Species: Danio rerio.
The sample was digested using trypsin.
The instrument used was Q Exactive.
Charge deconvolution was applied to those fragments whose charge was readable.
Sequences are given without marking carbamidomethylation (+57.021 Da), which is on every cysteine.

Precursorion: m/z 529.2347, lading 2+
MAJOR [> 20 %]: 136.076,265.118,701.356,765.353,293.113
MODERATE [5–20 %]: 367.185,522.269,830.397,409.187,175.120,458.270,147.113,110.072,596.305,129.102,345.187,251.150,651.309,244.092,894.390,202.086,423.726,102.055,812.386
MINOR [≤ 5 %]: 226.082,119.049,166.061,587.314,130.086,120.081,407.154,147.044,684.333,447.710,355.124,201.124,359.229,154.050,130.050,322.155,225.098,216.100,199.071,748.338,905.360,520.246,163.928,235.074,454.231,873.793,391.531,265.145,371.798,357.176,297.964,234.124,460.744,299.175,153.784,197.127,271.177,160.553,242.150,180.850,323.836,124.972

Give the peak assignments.
102.055 [imm. E] | 136.076 [imm. Y] | 175.120 [y1] | 201.124 [internal LS] | 216.100 [internal EN-CO] | 226.082 [internal EN-H2O] | 235.074 [internal SM[Oxidation]] | 244.092 [internal EN] | 265.118 [a2] | 293.113 [b2] | 322.155 [y2] | 345.187 [y3-CH4SO] | 357.176 [internal NEL] | 407.154 [b3] | 409.187 [y3] | 447.710 [y7^2] | 458.270 [y4-CH4SO] | 522.269 [y4] | 587.314 [y5-CH4SO] | 651.309 [y5] | 701.356 [y6-CH4SO] | 748.338 [y6-NH3] | 765.353 [y6] | 830.397 [y7-CH4SO] | 894.390 [y7]

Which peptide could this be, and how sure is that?
YENELSM[Oxidation]R (99%)